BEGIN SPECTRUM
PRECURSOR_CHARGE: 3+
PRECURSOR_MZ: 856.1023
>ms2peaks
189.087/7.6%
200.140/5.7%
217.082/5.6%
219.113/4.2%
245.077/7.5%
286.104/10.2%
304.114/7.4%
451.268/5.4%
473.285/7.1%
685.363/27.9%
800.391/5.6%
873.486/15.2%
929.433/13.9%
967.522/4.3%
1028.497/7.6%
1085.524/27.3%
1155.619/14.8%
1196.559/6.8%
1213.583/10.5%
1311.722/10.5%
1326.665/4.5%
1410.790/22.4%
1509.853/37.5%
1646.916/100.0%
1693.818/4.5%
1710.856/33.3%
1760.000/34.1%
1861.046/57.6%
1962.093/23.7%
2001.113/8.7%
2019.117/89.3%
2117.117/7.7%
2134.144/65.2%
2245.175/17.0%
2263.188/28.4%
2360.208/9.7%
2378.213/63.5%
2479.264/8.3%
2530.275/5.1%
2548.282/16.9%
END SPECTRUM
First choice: STDEDGTTIHVVRPGQPPVEIYR (confident, 99%)
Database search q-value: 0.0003 | Measured neutral mass: 2565.285 Da
Assigned peaks:
b2	189.087
int(TD)	217.082
int(DE)	245.077
b3-H2O	286.104
b3	304.114
y3	451.268
y7	873.486
y10	1155.619
y11	1311.722
y12	1410.790
y13	1509.853
y14	1646.916
b16	1693.818
y15	1760.000
y16	1861.046
y17	1962.093
y18-H2O	2001.113
y18	2019.117
y19-NH3	2117.117
y19	2134.144
y20-H2O	2245.175
y20	2263.188
y21-H2O	2360.208
y21	2378.213
y22	2479.264

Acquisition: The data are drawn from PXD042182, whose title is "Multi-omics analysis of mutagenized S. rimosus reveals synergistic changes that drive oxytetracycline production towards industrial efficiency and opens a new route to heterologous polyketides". The sample originates from Streptomyces rimosus subsp. rimosus. Experimental condition: material: cells. Protease: trypsin. The measurements were made on Q Exactive HF. Multiply charged fragments may be listed at their singly charged m/z, since the data were charge-deconvoluted.